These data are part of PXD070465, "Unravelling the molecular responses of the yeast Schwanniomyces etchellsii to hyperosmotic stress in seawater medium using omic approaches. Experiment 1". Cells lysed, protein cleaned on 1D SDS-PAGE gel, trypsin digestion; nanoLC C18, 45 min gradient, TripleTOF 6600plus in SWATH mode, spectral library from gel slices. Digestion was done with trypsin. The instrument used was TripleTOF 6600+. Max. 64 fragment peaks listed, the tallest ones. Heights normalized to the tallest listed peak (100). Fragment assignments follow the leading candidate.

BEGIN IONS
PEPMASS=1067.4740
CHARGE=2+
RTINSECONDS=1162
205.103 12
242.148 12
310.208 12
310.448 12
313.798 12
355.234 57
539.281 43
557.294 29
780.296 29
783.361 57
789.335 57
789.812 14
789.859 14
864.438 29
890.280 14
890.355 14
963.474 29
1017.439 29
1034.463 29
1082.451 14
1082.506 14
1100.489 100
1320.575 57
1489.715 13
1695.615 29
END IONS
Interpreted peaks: 242.148 is b2; 355.234 is b3; 539.281 is b5-H2O; 557.294 is b5; 783.361 is y6; 789.335 is y13^2; 890.355 is y15^2; 1017.439 is b9-NH3; 1034.463 is b9; 1100.489 is y9; 1320.575 is y11
Top hit: QLLSDPC[Carbamidomethyl]GYSETESQYTR 90%
Mods: carbamidomethylation on C7
Chemical formula: C89H136N24O35S
Explained intensity: 66%
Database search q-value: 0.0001